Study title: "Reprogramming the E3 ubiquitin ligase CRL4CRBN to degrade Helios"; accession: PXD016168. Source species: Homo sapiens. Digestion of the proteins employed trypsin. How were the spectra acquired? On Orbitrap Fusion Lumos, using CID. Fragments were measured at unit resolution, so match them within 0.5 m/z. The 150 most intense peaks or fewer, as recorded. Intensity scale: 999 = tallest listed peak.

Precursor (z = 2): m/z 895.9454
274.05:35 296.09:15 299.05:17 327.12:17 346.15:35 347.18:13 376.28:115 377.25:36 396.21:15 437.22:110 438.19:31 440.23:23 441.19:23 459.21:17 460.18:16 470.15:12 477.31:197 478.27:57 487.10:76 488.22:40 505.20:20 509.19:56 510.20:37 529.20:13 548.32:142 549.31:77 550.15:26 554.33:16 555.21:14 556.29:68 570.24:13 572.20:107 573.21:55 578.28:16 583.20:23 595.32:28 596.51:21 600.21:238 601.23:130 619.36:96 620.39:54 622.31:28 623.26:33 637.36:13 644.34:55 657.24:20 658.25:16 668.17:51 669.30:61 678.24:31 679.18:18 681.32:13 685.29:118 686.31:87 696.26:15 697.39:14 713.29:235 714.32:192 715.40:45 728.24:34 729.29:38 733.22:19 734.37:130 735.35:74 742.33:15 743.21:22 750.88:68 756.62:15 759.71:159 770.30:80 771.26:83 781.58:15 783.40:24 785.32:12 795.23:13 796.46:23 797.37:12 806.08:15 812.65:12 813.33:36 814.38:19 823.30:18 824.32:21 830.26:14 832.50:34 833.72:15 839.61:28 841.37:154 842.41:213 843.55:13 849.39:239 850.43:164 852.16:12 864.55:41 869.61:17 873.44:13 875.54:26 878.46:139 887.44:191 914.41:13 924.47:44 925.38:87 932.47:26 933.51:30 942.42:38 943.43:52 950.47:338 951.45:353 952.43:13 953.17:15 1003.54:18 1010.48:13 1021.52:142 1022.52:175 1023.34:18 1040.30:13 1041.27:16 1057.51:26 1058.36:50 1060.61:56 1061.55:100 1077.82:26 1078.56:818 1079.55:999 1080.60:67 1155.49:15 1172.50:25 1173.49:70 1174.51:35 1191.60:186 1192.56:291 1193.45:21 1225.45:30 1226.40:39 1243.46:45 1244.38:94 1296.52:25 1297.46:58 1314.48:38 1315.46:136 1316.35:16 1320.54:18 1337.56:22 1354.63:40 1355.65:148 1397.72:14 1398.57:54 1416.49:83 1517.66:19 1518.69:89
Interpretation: LC[Carbamidomethyl]YYIGATDDAATK[TMT6plex] (confident, 99%)
Calculated mass: 1789.8759 Da
Mass error: +0.2 ppm
Bonds covered: 12 of 13
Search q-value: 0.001
From protein: Mesencephalic astrocyte-derived neurotrophic factor (MANF, P55145)
Position in protein: 74-87
Taxon: Homo sapiens
Neutral mass: 1789.876 Da
Residues whose order the peaks leave open: L1-C2
Assigned peaks: 376.28 y1 | 477.31 y2 | 548.32 y3 | 619.36 y4 | 734.37 y5 | 849.39 y6 | 950.47 y7 | 1021.52 y8 | 1078.56 y9 | 1191.60 y10 | 1354.63 y11 | 274.05 b2 | 437.22 b3 | 600.21 b4 | 713.29 b5 | 770.30 b6 | 841.37 b7 | 942.42 b8 | 1057.51 b9 | 1172.50 b10 | 1243.46 b11 | 1314.48 b12 | 932.47 y7-H2O | 933.51 y7-NH3 | 1060.61 y9-H2O | 1061.55 y9-NH3 | 1337.56 y11-NH3 | 924.47 b8-H2O | 1225.45 b11-H2O | 1296.52 b12-H2O | 572.20 a4 | 685.29 a5 | 813.33 a7 | 377.25 y1 M+1 | 438.19 b3 M+1 | 478.27 y2 M+1 | 735.35 y5 M+1 | 850.43 y6 M+1